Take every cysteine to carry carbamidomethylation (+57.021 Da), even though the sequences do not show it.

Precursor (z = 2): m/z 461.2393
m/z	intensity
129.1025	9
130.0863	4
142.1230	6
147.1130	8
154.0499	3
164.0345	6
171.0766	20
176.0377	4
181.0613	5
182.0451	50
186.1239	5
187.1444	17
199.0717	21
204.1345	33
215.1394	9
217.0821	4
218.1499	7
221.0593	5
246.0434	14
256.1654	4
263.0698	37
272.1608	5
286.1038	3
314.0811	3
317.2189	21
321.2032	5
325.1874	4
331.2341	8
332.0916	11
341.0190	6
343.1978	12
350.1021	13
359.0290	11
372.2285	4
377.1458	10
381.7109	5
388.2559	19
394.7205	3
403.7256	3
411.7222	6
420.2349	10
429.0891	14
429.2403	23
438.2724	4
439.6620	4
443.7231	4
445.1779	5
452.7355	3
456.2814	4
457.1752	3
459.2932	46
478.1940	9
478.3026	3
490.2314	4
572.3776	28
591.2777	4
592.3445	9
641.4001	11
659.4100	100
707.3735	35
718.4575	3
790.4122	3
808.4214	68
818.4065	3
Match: DM[Oxidation]SLAALGK
Estimated probability: 99%
Modified residues: oxidation on M2
Theoretical neutral mass: 920.4637 Da
Share of listed intensity explained: 52%
From protein: Adenosylhomocysteinase (ahcY, A0A916NUJ9)
Position in protein: 8-16
Species: Dehalococcoides mccartyi
Measured neutral mass: 920.464 Da
Assignments: y1 (147.1130) | y2 (204.1345) | y3 (317.2189) | y4 (388.2559) | y5 (459.2932) | y6 (572.3776) | y7 (659.4100) | y8²⁺ (403.7256) | b2 (263.0698) | b3 (350.1021) | y1-H2O (129.1025) | y1-NH3 (130.0863) | y2-H2O (186.1239) | y7-H2O (641.4001) | y7-H2O²⁺ (321.2032) | y8-H2O²⁺ (394.7205) | b2-CH4SO (199.0717) | b3-CH4SO (286.1038) | b3-H2O (332.0916) | b4-H2O (445.1779) | precursor-CH4SO²⁺ (429.2403) | int. LAA (256.1654) | int. SLA (272.1608) | int. SLAA (343.1978)
Probable second peptide in the scan: ITDNFIAK, charge 2, m/z 461.26; its peaks: b2 (215.1394) | y2 (218.1499) | y3 (331.2341) | y4 (478.3026) | b5 (591.2777) | y5 (592.3445) | y6 (707.3735) | y7 (808.4214)

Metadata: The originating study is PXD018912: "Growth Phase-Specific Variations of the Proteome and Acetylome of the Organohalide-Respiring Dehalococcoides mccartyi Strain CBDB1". Sample from Dehalococcoides mccartyi CBDB1. The sample: strain: CBDB1; material: cells; medium: carbonate-buffered synthetic medium with acetate, hydrogen and 1,2,3-trichlorobenzene. Digested with trypsin.